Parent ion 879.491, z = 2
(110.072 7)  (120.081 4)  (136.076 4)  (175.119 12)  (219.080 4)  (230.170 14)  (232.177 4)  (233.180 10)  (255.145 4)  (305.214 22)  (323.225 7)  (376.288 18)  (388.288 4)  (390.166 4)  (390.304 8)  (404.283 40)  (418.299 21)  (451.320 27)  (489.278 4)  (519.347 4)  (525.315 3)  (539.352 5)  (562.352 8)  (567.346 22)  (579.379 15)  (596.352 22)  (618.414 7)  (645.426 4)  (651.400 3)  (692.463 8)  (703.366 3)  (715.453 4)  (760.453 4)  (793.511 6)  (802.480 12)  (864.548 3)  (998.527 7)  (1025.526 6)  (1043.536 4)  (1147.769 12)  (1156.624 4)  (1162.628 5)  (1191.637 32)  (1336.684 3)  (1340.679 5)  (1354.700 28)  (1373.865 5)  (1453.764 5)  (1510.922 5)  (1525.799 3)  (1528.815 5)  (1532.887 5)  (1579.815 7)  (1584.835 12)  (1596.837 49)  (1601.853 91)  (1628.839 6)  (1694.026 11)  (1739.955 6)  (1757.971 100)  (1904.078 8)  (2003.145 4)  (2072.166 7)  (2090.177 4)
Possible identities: {"(tmtpro)-VYPYESLIVTNR": 0.99}
Modifications: a TMTpro tag on the N-terminus | Chemical formula: C75[13C]7H129N17[15N]2O23 | Share of listed intensity explained: 41% | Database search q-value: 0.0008 | Protein's organism: Python bivittatus | Residues the ladder does not order: P3-E5, V9-N11
Assigned peaks: 136.08 imm. Y; 175.12 y1; 305.21 cleaved tag; 376.29 a1; 390.17 PYE internal; 404.28 b1; 489.28 y4; 539.35 a2; 567.35 b2; 703.37 PYESLI internal; 802.48 y7; 1025.53 b6-H2O; 1043.54 b6; 1156.62 b7; 1191.64 y10; 1336.68 y11-H2O; 1354.70 y11; 1757.97 p

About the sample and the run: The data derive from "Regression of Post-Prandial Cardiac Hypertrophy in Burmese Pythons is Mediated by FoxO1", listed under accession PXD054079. Derived from Python bivittatus. Sample details: material: heart ventricle tissue; mixed: pooled feeding timepoints (TMT multiplex). Digestion protease: trypsin. Note that the instrument was Q Exactive HF-X. Where isotope peaks gave a fragment's charge, it was converted to its singly charged m/z.